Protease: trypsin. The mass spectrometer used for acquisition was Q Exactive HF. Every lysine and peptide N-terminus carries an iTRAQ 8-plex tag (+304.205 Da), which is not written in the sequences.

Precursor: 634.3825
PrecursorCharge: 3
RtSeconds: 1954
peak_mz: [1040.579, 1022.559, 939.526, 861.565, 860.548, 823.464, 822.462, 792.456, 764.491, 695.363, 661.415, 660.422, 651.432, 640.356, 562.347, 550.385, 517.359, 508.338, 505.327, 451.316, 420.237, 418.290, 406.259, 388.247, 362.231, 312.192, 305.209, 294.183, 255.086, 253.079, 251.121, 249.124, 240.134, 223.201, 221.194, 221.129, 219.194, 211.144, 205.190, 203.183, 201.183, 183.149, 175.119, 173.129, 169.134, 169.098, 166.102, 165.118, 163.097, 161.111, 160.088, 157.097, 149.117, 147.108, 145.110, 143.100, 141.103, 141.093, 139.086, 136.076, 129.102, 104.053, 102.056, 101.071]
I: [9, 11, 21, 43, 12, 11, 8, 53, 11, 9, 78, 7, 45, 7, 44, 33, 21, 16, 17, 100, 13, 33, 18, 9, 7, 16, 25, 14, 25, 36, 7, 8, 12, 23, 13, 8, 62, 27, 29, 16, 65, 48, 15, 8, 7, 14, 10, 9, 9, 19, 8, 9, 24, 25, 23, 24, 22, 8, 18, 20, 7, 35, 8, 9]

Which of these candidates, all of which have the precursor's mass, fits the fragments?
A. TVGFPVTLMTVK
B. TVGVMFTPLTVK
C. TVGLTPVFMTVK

B, that is, TVGVMFTPLTVK. Count of matched b and y ions: 6 for A, 11 for B and 6 for C.

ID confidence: firm
Ion assignments: 104.053 M immonium, 294.183 internal TPL-H2O, 305.209 tag ion, 312.192 internal TPL, 406.259 b1, 451.316 y1, 505.327 b2, 550.385 y2, 562.347 b3, 651.432 y3, 661.415 b4, 792.456 b5, 861.565 y5, 939.526 b6, 1022.559 b7-H2O, 1040.579 b7